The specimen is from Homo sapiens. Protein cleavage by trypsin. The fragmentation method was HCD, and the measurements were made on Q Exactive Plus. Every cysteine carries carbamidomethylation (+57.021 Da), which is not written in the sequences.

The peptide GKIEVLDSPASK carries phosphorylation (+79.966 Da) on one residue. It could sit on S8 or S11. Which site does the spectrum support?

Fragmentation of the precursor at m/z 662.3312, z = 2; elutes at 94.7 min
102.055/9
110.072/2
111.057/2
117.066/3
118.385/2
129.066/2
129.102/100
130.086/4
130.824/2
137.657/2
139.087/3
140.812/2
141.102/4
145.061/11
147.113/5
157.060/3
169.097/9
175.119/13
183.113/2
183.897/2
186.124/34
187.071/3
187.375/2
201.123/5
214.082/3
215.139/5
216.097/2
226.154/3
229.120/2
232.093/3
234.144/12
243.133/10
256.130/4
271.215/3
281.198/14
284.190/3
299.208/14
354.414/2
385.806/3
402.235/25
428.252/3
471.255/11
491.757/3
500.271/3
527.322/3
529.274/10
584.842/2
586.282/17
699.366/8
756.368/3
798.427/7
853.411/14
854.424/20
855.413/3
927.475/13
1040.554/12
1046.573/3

GKIEVLDS(ph)PASK, modified at S8. With the modification on S8 there is a fit to y2 at 234.144 and y4 at 402.235; with it on S11 there is not.

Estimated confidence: high
Peak assignments: E immonium at 102.055, y1-H2O at 129.102, y1-NH3 at 130.086, y1 at 147.113, b2-NH3 at 169.097, b2 at 186.124, int(EV-CO) at 201.123, int(IE-CO) at 215.139, int(EV) at 229.120, y2 at 234.144, int(IE) at 243.133, int(PAS) at 256.130, a3 at 271.215, b3-H2O at 281.198, b3 at 299.208, y4 at 402.235, b4 at 428.252, y5-H3PO4 at 471.255, b5 at 527.322, y6-H3PO4 at 586.282, y7-H3PO4 at 699.366, y9-H3PO4 at 927.475, y10-H3PO4 at 1040.554